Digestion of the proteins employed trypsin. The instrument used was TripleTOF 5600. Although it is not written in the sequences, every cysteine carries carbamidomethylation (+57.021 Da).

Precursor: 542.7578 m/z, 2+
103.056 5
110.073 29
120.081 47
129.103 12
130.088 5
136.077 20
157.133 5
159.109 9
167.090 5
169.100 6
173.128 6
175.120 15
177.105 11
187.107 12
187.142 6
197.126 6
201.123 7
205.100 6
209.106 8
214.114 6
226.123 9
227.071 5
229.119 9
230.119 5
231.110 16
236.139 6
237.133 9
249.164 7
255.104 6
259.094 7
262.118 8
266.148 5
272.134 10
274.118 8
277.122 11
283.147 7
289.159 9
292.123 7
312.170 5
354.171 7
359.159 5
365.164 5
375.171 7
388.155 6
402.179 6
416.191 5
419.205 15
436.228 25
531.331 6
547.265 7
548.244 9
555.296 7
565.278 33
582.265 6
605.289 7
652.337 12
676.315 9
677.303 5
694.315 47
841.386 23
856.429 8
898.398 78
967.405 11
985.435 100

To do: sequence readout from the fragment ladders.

With a charge of 2+, the precursor at m/z 542.7578 amounts to 1083.501 Da as a neutral molecule.

Reading the y ions from the C-terminus, with water plus a proton (19.018) as the start:
y1 175.120: +156.102 = R
y2 289.159: +114.039 = N
y3 436.228: +147.069 = F
y4 565.278: +129.050 = E
y5 694.315: +129.037 = E
y6 841.386: +147.071 = F
y7 898.398: +57.012 = G
y8 985.435: +87.037 = S
How far from the last y ion to MH+? 99.07 = V

The peptide VSGFEEFNR is the match, with a theoretical mass of 1083.499 Da.

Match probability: 0.99
Labelled peaks:
y1	175.12
y2	289.16
y3	436.23
y4	565.28
y5	694.32
y6	841.39
y7	898.40
y8	985.44
b2	187.11
y2-NH3	272.13
y3-NH3	419.21
y4-H2O	547.27
y4-NH3	548.24
y5-H2O	676.32
b2-H2O	169.10
b3-H2O	226.12
internal EE	259.09
internal FN	262.12
F immonium	120.08